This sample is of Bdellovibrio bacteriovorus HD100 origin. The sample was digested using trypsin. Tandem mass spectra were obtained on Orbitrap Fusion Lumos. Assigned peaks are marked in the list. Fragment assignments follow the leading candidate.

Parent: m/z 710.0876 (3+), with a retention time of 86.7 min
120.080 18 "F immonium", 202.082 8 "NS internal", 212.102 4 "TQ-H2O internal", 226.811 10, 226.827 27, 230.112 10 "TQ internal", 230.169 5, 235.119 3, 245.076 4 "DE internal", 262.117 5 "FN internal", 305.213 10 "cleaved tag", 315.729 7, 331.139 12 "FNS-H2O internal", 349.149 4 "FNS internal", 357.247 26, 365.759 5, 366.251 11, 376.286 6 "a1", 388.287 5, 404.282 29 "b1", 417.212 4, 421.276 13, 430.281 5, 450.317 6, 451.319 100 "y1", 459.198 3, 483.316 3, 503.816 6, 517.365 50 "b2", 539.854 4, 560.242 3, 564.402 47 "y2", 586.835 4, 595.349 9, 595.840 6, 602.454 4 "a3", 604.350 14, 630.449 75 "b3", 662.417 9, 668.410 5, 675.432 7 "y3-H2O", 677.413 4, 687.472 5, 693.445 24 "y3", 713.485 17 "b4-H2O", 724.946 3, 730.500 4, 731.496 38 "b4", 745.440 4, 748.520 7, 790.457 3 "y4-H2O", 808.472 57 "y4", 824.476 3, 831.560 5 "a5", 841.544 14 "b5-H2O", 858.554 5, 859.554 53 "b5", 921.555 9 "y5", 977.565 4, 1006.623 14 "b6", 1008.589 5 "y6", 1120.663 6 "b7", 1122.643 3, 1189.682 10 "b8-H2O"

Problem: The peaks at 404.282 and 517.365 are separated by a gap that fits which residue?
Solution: Gap: 113.083 | Match: leucine or isoleucine (L/I) | Residue mass: 113.084

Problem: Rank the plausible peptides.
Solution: [TMTpro]-VLLTQFNSIDEIK[TMTpro]
Est. probability: 0.99

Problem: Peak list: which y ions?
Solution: y1, y2, y3, y4, y5 and y6.

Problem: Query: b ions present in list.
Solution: b1, b2, b3, b4, b5, b6 and b7.

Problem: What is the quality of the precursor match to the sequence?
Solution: Theoretical m/z = 710.0885, thus error = -1.3 ppm.